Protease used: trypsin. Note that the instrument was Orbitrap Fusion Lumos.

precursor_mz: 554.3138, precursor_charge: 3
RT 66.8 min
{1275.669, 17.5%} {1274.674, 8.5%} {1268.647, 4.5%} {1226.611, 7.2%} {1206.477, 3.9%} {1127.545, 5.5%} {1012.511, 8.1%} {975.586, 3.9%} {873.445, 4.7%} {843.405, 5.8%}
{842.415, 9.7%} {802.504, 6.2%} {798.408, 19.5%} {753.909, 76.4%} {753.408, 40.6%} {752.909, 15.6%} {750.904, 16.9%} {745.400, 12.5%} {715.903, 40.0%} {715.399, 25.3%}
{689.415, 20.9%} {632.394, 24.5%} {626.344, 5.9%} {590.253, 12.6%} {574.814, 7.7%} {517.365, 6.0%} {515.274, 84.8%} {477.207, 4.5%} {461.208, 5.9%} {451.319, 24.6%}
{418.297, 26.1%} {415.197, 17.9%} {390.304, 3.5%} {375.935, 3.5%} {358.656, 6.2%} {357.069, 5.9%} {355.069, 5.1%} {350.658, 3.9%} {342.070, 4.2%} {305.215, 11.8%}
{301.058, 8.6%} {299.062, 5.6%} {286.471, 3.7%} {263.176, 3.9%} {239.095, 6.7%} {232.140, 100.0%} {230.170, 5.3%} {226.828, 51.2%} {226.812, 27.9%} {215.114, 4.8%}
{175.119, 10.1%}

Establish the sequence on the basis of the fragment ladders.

The precursor is at m/z 554.3138, its charge is 3+, and its neutral mass is 1659.920 Da.

In the y series, reading runs from the C-terminus and begins at water plus a proton (19.018):
y1 175.119: +156.101 = R
y2 232.140: +57.021 = G
y4 461.208: +229.068 = a gap (could be D + N, in either order)
y5 590.253: +129.045 = E
Gap from the last y ion to MH+: 1070.67 = an unresolved gap

b series, read from the N-terminus, beginning at a proton (1.007):
b1 418.297: +417.290 = L/I with the terminal +304.21
b2 517.365: +99.068 = V
b3 632.394: +115.029 = D
b4 689.415: +57.021 = G
b5 802.504: +113.089 = L/I

The complement of y 590.253 lies 269.18 from b 802.504: a gap (could be L/I + R, in either order)

These steps get as far as [+304.2071]-LVDGL<gap 269.18>E<gap 229.068>GR, leaving the gaps open. Any L could be I.

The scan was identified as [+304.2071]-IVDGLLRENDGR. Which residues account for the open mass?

The gap of 269.18 is LR, calculated 269.185.
The gap of 229.068 is ND, calculated 229.070.
Peptide mass: 1659.923 Da (calculated).

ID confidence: 0.99
Annotation:
ion	m/z
y2+	232.140
y9++	515.274
b10++ isotope	715.903
b1+	418.297
b10++	715.399
b3+	632.394
b4+	689.415
y5+	590.253
cleaved tag	305.215
y1+	175.119
y7-NH3+	842.415
y9-NH3+	1012.511
y11-NH3+	1226.611
b5+	802.504
b2+	517.365
y4+	461.208
y10-NH3+	1127.545
y2-NH3+	215.114
a1+	390.304